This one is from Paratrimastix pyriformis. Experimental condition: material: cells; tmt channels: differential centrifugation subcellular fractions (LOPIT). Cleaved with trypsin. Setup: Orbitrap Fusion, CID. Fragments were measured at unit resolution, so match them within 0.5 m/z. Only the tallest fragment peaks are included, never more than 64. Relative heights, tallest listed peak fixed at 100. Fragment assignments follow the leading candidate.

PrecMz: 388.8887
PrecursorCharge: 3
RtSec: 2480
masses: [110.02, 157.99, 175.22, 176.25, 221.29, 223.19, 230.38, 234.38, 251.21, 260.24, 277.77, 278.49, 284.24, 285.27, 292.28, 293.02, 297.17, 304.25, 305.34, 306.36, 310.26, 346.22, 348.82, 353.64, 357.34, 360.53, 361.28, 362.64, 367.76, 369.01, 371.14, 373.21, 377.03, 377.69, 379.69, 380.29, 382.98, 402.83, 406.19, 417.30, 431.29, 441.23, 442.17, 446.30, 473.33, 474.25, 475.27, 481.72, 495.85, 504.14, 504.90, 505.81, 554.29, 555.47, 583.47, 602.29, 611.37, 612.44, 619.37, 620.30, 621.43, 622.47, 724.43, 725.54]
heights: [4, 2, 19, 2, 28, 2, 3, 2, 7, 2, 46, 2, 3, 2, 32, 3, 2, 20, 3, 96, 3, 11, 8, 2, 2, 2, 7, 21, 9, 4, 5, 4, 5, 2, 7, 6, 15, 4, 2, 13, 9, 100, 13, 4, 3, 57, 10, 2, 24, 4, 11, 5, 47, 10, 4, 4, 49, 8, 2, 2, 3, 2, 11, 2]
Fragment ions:
175.22,y1 +R
304.25,y2 +E
441.23,y3 +H
221.29,y3++
554.29,y4 +L
277.77,y4++
346.22,y5++ +H
402.83,y6++ +I
361.28,b1 +(+229.16)-M
474.25,b2 +I
611.37,b3 +H
306.36,b3++
724.43,b4 +L
362.64,b4++
431.29,b5++ +H
495.85,b6++ +E
446.30,a2
382.98,parent-H2O+++
110.02,H immonium
442.17,y3 13C
475.27,b2 13C
555.47,y4 13C
612.44,b3 13C
725.54,b4 13C
Suggested sequence: (+229.16)-MIHLHER (99%)
Modified residues: a TMT 6/10/11-plex tag on the N-terminus; Chemical formula: C48[13C]4H86N15[15N]O12S; Species: Paratrimastix pyriformis; Measured neutral mass: 1163.644 Da